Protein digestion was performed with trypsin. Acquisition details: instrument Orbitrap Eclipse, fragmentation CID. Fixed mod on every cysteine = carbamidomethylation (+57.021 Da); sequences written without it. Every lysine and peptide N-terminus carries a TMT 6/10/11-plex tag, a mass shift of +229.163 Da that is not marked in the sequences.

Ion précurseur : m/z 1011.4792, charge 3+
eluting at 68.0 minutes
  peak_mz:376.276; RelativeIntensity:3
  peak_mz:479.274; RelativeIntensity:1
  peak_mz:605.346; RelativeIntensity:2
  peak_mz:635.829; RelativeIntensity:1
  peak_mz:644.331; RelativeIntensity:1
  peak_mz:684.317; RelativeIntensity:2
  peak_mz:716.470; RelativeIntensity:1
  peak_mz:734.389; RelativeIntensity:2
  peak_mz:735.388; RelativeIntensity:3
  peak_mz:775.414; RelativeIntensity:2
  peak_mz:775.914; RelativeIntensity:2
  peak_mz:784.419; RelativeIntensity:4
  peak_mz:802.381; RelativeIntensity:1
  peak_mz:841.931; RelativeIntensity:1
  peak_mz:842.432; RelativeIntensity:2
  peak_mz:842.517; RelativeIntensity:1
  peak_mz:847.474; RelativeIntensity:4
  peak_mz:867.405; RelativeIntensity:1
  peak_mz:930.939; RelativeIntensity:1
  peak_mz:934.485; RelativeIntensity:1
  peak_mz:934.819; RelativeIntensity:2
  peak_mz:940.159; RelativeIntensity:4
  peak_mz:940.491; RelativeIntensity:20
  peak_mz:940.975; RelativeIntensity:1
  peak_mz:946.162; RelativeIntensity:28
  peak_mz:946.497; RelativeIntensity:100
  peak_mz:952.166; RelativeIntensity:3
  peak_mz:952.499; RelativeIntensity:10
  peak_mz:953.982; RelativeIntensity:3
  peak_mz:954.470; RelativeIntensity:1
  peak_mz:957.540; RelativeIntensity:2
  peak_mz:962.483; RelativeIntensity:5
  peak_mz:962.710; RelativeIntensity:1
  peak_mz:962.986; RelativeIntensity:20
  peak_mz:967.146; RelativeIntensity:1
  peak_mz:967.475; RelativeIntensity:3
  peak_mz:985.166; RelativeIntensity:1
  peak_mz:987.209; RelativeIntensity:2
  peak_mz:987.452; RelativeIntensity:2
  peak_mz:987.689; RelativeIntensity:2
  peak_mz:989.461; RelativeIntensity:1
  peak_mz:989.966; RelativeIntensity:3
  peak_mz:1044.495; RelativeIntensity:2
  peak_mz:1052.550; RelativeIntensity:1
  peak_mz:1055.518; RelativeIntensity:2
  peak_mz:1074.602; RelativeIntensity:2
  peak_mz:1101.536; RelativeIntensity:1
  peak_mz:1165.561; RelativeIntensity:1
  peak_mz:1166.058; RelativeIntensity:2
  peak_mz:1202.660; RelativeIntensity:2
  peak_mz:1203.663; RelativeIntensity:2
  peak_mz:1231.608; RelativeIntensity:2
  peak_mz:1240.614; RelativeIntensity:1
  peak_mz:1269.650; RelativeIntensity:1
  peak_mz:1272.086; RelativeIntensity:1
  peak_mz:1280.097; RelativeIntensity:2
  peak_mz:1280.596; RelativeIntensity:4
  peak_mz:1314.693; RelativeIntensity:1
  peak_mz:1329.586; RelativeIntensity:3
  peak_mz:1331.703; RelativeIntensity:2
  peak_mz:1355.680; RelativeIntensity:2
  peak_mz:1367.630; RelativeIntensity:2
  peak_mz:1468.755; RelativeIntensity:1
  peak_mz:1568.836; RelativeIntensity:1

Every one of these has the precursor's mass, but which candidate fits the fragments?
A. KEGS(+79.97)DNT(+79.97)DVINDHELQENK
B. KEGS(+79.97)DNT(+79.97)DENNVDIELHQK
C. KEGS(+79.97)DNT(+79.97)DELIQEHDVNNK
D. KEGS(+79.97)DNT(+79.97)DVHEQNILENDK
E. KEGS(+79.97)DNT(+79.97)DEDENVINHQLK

Final answer: D, KEGS(+79.97)DNT(+79.97)DVHEQNILENDK. b and y ions matched in the spectrum: 9 for A, 7 for B, 7 for C, 14 for D and 7 for E.

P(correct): 0.99
Peak assignments: 940.491 is b4; 847.474 is y5; 1280.596 is b18-H3PO4(2+) isotope; 784.419 is y11(2+); 376.276 is y1; 989.966 is y14(2+) isotope; 1331.703 is y9; 1074.602 is y7; 605.346 is y3; 684.317 is b8-H3PO4(2+); 734.389 is y4; 1055.518 is b5; 1166.058 is b16-H3PO4(2+) isotope; 957.540 is b5-H3PO4; 1203.663 is y8 isotope; 1202.660 is y8; 842.432 is y12(2+) isotope; 1044.495 is b14-H3PO4(2+); 775.914 is y11-H2O(2+) isotope; 1280.097 is b18-H3PO4(2+); 1367.630 is b8-H3PO4; 775.414 is y11-H2O(2+); 989.461 is y14(2+); 802.381 is b10-H3PO4(2+); 930.939 is b12-H3PO4(2+); 842.517 is b4-H3PO4; 841.931 is y12(2+); 479.274 is b5-H3PO4(2+); 1468.755 is y10; 716.470 is b2; 1165.561 is b16-H3PO4(2+)